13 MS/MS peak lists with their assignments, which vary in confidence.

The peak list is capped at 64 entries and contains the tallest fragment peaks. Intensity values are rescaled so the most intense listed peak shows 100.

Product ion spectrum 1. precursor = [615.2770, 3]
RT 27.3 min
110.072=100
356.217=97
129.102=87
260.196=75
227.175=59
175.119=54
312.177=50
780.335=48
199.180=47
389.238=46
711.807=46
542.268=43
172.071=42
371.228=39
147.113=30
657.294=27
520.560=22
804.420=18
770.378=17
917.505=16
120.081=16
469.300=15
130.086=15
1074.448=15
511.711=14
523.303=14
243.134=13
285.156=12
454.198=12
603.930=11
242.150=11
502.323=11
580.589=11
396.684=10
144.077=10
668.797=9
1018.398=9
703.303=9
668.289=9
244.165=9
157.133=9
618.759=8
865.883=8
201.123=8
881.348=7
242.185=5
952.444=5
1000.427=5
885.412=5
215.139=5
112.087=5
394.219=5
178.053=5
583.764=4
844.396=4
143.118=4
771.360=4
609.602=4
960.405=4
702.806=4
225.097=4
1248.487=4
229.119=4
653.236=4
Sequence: NGLHSVVDDDLDTEHR with a sodium ion in place of a proton (+21.982 Da); the site is not settled, probability 0.90
Measured neutral mass: 1842.809 Da
Marked peaks:
110.072  imm(H)
112.087  imm(R-NH3)
144.077  a2
172.071  b2
175.119  y1
285.156  b3
312.177  y2
520.560  y13(3+)
542.268  y4
609.602  p-NH3(3+)
618.759  y10(2+)
657.294  y5
668.289  y11(2+)
668.797  y11(2+) iso1
702.806  y12-H2O(2+)
703.303  y12-NH3(2+)
711.807  y12(2+)
770.378  y6
780.335  y13(2+)
844.396  b8
885.412  y7
1000.427  y8
1074.448  b10

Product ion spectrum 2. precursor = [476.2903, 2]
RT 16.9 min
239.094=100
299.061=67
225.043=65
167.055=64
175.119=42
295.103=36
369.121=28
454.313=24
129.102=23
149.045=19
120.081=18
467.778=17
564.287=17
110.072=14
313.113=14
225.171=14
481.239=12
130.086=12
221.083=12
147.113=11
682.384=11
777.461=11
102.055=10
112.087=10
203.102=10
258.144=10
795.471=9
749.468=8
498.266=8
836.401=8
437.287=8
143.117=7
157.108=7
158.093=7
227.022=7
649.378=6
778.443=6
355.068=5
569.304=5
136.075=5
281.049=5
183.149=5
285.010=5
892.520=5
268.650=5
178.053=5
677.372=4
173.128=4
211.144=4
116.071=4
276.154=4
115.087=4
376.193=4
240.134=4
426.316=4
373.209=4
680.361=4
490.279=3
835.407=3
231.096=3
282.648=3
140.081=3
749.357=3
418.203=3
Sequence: RLLAPEPR, probability 0.65
Measured neutral mass: 950.566 Da
Marked peaks:
102.055  imm(E)
112.087  imm(R-NH3)
157.108  y1-H2O
158.093  y1-NH3
175.119  y1
426.316  a4
437.287  b4-NH3
454.313  b4
467.778  p-NH3(2+)
481.239  y4-NH3
498.266  y4
569.304  y5
682.384  y6
749.468  a7
777.461  b7
778.443  y7-NH3
795.471  y7

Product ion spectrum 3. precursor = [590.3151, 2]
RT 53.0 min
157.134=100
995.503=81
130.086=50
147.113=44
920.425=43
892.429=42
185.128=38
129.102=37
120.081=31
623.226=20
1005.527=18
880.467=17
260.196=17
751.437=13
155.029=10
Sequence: ALDEGDIALLK with a sodium ion in place of a proton (+21.982 Da); the site is not settled, probability 0.90
Measured neutral mass: 1178.616 Da
Marked peaks:
129.102  y1-H2O
130.086  y1-NH3
147.113  y1
157.134  a2
185.128  b2
260.196  y2
623.226  b6
751.437  y7
880.467  y8
892.429  a9
920.425  b9
995.503  y9

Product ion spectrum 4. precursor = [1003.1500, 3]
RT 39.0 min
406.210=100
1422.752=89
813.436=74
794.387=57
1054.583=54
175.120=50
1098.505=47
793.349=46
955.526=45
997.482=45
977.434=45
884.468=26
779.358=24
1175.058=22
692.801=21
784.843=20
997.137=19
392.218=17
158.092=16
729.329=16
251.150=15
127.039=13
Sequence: RGARPSGEPGC[Propionamide]SC[Carbamidomethyl]AQPAAEVAAPGWAQVR, probability 0.35
Measured neutral mass: 3006.428 Da
Marked peaks:
158.092  y1-NH3
175.120  y1
406.210  b8(2+)
729.329  b14(2+)
784.843  b15-NH3(2+)
793.349  b15(2+)
794.387  b8-NH3
813.436  y7
884.468  y8
955.526  y9
977.434  b19(2+)
997.137  p-H2O(3+)
997.482  p-NH3(3+)
1054.583  y10
1175.058  b24(2+)
1422.752  y14

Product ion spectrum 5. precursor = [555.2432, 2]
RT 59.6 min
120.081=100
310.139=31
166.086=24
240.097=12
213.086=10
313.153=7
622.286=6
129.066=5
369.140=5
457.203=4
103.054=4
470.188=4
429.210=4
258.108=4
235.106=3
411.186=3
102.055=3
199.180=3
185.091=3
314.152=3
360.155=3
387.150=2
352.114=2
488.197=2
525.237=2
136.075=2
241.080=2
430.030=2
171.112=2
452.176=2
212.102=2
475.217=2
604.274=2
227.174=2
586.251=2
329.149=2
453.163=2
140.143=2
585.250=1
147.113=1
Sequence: EQETPPDFF, probability 0.99
PTMs: none
Elemental formula: C51H68N10O18
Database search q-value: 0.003
Measured neutral mass: 1108.472 Da
Marked peaks:
102.055  a1
120.081  imm(F)
166.086  y1
185.091  internal-PD-CO
213.086  internal-PD
240.097  b2-H2O
241.080  b2-NH3
258.108  b2
310.139  internal-PPD
313.153  y2
360.155  internal-PDF
369.140  b3-H2O
387.150  b3
411.186  internal-TPPD
457.203  internal-PPDF
470.188  b4-H2O
488.197  b4
525.237  y4
585.250  b5
604.274  y5-H2O
622.286  y5

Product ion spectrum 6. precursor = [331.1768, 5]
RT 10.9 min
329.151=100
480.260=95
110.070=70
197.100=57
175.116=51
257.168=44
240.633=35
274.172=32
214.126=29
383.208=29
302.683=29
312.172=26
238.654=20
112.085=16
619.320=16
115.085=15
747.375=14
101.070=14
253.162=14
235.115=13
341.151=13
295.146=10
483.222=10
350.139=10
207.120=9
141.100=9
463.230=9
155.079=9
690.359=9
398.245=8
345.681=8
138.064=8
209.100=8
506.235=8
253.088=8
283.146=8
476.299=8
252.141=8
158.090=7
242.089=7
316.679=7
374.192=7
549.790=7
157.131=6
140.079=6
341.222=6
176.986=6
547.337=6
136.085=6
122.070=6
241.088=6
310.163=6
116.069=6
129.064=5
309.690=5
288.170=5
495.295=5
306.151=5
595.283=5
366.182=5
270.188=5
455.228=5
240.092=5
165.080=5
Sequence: GRDPGALRPHDPAHR, probability 0.99
PTMs: none
Elemental formula: C69H110N28O20
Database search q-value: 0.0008
Measured neutral mass: 1650.848 Da
Marked peaks:
101.070  internal-GA-CO
110.070  imm(H)
112.085  imm(R-NH3)
129.064  internal-GA
155.079  internal-PG
158.090  y1-NH3
165.080  b3(2+)
175.116  y1
197.100  b2-NH3
207.120  internal-PH-CO
209.100  internal-AH
214.126  b2
235.115  internal-PH
240.633  y4(2+)
253.088  internal-HD
270.188  internal-LR
295.146  y2-NH3
306.151  internal-PAH
312.172  y2
329.151  b3
341.222  internal-ALR
350.139  internal-PHD
366.182  y3-NH3
383.208  y3
398.245  internal-GALR
455.228  a5
463.230  y4-NH3
480.260  y4
483.222  b5
495.295  internal-PGALR
506.235  internal-RPHD
549.790  y9(2+)
595.283  y5

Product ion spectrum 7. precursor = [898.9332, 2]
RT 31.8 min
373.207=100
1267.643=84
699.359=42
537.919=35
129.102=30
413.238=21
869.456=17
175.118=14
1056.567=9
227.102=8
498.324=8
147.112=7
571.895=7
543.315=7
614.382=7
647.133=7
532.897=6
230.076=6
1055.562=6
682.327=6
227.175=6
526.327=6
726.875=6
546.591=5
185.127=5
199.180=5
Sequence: NDN[Deamidated]GKPDSVGLPPC[Carbamidomethyl]AVR, probability 0.90
PTMs: deamidation on N3 and carbamidomethylation on C14
Elemental formula: C74H121N23O27S
Measured neutral mass: 1795.852 Da
Marked peaks:
175.118  y1
230.076  b2
682.327  y6-NH3
699.359  y6
726.875  y14(2+)
869.456  y8
1055.562  y10
1267.643  y12

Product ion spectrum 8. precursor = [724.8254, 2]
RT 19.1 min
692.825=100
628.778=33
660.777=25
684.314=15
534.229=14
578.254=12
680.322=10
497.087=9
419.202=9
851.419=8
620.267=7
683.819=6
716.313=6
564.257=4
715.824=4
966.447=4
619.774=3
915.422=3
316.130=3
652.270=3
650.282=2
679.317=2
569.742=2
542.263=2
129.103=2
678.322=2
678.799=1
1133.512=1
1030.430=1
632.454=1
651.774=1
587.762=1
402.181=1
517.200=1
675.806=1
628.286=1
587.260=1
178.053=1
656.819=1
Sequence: RFDDAVVQSDM[Oxidation]K with a sodium ion in place of a proton (+21.982 Da); the site is not settled, probability 0.40
Measured neutral mass: 1447.636 Da
Marked peaks:
129.103  y1-H2O
402.181  b3-NH3
419.202  b3
517.200  b4-NH3
534.229  b4
569.742  b10-NH3(2+)
578.254  b10(2+)
587.260  b5-H2O
651.774  b11(2+)
692.825  p-CH4SO(2+)
715.824  p-H2O(2+)
716.313  p-NH3(2+)
851.419  y8-CH4SO
915.422  y8
966.447  y9-CH4SO

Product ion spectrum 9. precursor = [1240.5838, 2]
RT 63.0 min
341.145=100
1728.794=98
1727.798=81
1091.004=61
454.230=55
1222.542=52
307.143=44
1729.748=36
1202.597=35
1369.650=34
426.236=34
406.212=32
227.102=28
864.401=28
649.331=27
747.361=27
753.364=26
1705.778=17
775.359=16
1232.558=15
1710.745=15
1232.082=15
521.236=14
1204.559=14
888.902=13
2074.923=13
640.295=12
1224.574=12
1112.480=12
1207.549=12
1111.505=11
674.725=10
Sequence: DAIPENLPPLTADFAEDKDVC[Carbamidomethyl]K + a sodium ion in place of a proton (+21.982 Da) (site open), probability 0.40
Measured neutral mass: 2479.153 Da
Marked peaks:
227.102  internal-PE
307.143  y2
341.145  internal-PEN
406.212  y3
454.230  internal-IPEN
521.236  y4
640.295  b6
649.331  y5
753.364  b7
864.401  y15(2+)
1091.004  y19(2+)
1111.505  y9
1232.082  p-NH3(2+)
1369.650  b13
1710.745  y15-NH3
1727.798  y15
1728.794  y15 iso1
2074.923  b19

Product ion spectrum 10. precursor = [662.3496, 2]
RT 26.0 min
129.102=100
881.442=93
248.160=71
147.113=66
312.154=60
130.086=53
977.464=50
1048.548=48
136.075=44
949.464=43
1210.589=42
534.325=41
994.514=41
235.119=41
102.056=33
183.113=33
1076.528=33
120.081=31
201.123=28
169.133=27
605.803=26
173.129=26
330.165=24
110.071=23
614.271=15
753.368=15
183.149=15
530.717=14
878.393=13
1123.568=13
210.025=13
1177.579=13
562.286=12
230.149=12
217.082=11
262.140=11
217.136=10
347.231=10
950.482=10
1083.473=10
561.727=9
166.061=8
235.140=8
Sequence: no reliable match
Measured neutral mass: 1322.685 Da

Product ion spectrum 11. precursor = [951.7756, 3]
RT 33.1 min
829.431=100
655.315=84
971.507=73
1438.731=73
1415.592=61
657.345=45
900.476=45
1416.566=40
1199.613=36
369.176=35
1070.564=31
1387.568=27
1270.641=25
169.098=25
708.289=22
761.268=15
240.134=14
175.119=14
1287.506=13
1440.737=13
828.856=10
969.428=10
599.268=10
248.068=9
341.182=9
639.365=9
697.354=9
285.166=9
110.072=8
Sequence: GARPSGEPGC[Carbamidomethyl]SC[Carbamidomethyl]AQPAAEVAAP[Oxidation]GWAQVR, probability 0.25; GARPSGEPGC[Carbamidomethyl]SC[Carbamidomethyl]AQPAAEVAAPGW[Oxidation]AQVR, probability 0.10
The peaks do not settle the modification site.
Measured neutral mass: 2852.305 Da
Marked peaks (best match):
169.098  internal-PA
175.119  y1
240.134  internal-PAA
248.068  internal-C[Carbamidomethyl]S
285.166  b3
369.176  internal-PAAE
655.315  b7
708.289  b14(2+)
829.431  y7
900.476  y8
969.428  b10
971.507  y9
1070.564  y10
1199.613  y11
1270.641  y12
1287.506  b13
1415.592  b14
1438.731  y14

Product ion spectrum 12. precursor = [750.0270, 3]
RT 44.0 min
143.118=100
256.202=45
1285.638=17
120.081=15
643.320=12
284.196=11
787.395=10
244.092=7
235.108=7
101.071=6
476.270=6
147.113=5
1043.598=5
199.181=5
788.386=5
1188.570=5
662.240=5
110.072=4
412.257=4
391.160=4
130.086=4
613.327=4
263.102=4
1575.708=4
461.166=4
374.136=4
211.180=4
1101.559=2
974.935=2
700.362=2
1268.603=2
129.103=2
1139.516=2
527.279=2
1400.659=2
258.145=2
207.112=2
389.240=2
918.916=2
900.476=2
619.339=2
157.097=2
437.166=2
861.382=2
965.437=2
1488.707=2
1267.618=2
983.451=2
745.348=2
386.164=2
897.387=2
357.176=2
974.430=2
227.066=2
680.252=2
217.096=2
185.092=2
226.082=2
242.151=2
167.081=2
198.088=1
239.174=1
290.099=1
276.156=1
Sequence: [Carbamidomethyl]-ILQDFSSDPSSNLSSHSLEK, probability 0.70
Measured neutral mass: 2247.059 Da
Marked peaks:
101.071  imm(Q)
110.072  imm(H)
120.081  imm(F)
129.103  y1-H2O
130.086  y1-NH3
143.118  a1
147.113  y1
157.097  internal-PS-CO
167.081  internal-PS-H2O
185.092  internal-PS
207.112  internal-FS-CO
217.096  internal-FS-H2O
235.108  internal-FS
242.151  internal-LQ
244.092  internal-QD
256.202  a2
258.145  y2-H2O
263.102  internal-DF
276.156  y2
284.196  b2
290.099  internal-SSD
357.176  internal-LQD
386.164  internal-PSSN
389.240  y3
391.160  internal-QDF
412.257  b3
437.166  internal-DFSS
476.270  y4
527.279  b4
613.327  y5
643.320  y12(2+)
700.362  y6
787.395  y7
900.476  y8
918.916  y17(2+)
974.430  y18-NH3(2+)
974.935  y18-NH3(2+) iso1
1101.559  y10
1188.570  y11
1267.618  y12-H2O
1268.603  y12-NH3
1285.638  y12
1400.659  y13

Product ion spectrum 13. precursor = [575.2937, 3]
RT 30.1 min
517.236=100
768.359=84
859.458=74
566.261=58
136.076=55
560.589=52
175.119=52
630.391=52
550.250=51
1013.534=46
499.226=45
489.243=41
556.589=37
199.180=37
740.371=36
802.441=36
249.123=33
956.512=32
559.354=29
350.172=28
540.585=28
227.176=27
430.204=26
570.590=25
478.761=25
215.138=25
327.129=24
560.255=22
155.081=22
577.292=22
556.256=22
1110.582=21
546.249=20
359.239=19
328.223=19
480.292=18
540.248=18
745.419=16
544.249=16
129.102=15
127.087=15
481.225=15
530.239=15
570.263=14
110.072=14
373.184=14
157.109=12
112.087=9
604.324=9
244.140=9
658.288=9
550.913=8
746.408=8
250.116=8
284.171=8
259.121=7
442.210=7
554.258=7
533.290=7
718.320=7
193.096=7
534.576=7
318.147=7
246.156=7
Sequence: [Carbamidomethyl]-RSESPPGPGGDASLLAR, probability 0.65; RSE[Carbamidomethyl]SPPGPGGDASLLAR, probability 0.10
The peaks do not settle the modification site.
Measured neutral mass: 1722.859 Da
Marked peaks (best match):
112.087  imm(R-NH3)
127.087  internal-PG-CO
155.081  internal-PG
157.109  y1-H2O
175.119  y1
199.180  internal-LL-CO
227.176  internal-LL
246.156  y2
250.116  b4-H2O(2+)
259.121  b4(2+)
327.129  internal-PGGD
359.239  y3
430.204  b3
478.761  y10(2+)
481.225  b10-H2O(2+)
489.243  a4
499.226  b4-H2O
517.236  b4
559.354  y5
604.324  y13(2+)
630.391  y6
740.371  a7
745.419  y7
768.359  b7
802.441  y8
859.458  y9
956.512  y10
1013.534  y11
1110.582  y12

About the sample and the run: Sample organism: Homo sapiens. Experimental condition: strain: HepG2; material: cells; genotype: FLAG-tagged Fam20C overexpression; extract: anti-FLAG immunoprecipitation, in-gel digest. Digested with trypsin. Instrument: Q Exactive, HCD.